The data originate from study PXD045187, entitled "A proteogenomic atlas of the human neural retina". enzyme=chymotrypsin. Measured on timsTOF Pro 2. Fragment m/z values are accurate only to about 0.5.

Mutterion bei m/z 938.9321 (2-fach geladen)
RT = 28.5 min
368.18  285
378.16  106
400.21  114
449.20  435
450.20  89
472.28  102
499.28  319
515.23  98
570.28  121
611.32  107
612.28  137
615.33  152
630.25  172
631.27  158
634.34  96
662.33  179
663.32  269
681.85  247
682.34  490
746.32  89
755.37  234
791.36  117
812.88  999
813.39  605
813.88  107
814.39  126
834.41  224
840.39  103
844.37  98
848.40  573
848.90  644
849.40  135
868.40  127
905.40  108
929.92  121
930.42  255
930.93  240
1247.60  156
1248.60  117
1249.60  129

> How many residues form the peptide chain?
Residues: 17.

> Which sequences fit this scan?
#1 AAVEGAYENKTIDFDAY | 99%

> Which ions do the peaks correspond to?
mz,ion
368.18,y3
400.21,a5
499.28,b6
515.23,y4
612.28,y5-H2O
630.25,y5
634.34,a7
662.33,b7
755.37,b14^2+
791.36,b8
812.88,b15^2+
844.37,y7
848.40,b16^2+
868.40,y15^2+
905.40,b9
929.92,parent-H2O^2+
1247.60,b12
1248.60,b12 isotope